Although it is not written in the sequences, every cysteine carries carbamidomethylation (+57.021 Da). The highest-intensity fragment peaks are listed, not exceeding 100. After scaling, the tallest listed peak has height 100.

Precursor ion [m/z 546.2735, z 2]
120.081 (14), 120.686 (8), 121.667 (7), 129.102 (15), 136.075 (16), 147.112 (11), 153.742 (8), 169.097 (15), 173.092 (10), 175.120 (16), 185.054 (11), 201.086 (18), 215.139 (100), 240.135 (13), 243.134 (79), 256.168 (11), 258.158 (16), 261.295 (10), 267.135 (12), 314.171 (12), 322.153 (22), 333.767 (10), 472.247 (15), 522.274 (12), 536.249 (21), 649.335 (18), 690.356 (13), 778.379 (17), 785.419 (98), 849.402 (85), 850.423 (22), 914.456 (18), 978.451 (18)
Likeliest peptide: IEAELVDM[Oxidation]R, probability 0.99
Mods: oxidation on M8
Formula: C45H78N12O17S
Theoretical neutral mass: 1090.5329 Da
Mass error: -0.4 ppm
Explained intensity: 71%
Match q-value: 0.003
Assigned peaks: y1 175.120, y2 322.153, y4 536.249, y5 649.335, y6 778.379, y7 849.402, y8 978.451, b2 243.134, b3 314.171, y2-CH4SO 258.158, y7-CH4SO 785.419, y8-CH4SO 914.456, a2 215.139, internal EA-CO 173.092, internal EA 201.086

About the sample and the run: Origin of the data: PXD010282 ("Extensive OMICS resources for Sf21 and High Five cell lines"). Species listed for the study: Spodoptera frugiperda and Trichoplusia ni. Experimental condition: strain: High Five; material: cells; extract: tryptic peptides, high pH reversed-phase prefractionated; method: MaxQuant Andromeda peak list, HCD FTMS. Digest: trypsin. Fragment peaks have been charge-reduced to 1+ wherever their charge could be determined.